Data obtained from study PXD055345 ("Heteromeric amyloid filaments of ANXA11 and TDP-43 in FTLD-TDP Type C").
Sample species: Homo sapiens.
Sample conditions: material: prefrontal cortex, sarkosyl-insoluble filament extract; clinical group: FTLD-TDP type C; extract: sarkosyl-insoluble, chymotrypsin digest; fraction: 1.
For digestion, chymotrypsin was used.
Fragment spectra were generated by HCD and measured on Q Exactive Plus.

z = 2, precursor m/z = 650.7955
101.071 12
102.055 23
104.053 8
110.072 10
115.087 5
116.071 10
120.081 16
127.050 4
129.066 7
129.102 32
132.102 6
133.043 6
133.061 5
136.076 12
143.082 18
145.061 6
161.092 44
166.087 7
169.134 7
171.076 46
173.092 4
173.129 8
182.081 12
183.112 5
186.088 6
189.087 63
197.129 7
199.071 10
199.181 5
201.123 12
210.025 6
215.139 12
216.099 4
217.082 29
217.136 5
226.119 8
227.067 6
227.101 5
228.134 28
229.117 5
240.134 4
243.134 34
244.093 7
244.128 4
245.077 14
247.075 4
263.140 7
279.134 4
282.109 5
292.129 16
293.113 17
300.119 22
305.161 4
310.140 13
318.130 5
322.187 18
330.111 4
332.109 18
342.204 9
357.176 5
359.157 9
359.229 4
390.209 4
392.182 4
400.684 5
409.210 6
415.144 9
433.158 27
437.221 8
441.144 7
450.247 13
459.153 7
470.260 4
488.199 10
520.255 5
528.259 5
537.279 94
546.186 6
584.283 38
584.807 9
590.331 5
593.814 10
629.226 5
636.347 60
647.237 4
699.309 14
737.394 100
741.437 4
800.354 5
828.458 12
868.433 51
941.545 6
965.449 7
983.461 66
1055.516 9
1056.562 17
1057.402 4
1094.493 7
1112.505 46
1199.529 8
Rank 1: TSEDMTVSQRF 99%
Calculated monoisotopic mass: 1299.5765 Da
Precursor mass error: -0.1 ppm
Share of listed intensity explained: 61%
Protein: Extended synaptotagmin-2 (ESYT2, A0FGR8)
Position in protein: 625-635
Neutral mass: 1299.576 Da
Residues the ladder does not order: none
Identified fragments:
  101.071 Q immonium
  102.055 E immonium
  104.053 M immonium
  120.081 F immonium
  161.092 a2
  166.087 y1
  171.076 b2-18
  173.129 internal TV-28
  183.112 internal TV-18
  189.087 b2
  199.071 internal SE-18
  201.123 internal TV
  216.099 internal SQ
  217.082 internal SE
  227.067 internal ED-18
  245.077 internal ED
  247.075 internal DM
  300.119 b3-18
  305.161 y2-17
  318.130 b3
  322.187 y2
  332.109 internal SED
  415.144 b4-18
  433.158 b4
  450.247 y3
  520.255 y4-17
  537.279 y4
  546.186 b5-18
  636.347 y5
  647.237 b6-18
  737.394 y6
  868.433 y7
  965.449 y8-18
  983.461 y8
  1094.493 y9-18
  1112.505 y9
  1199.529 y10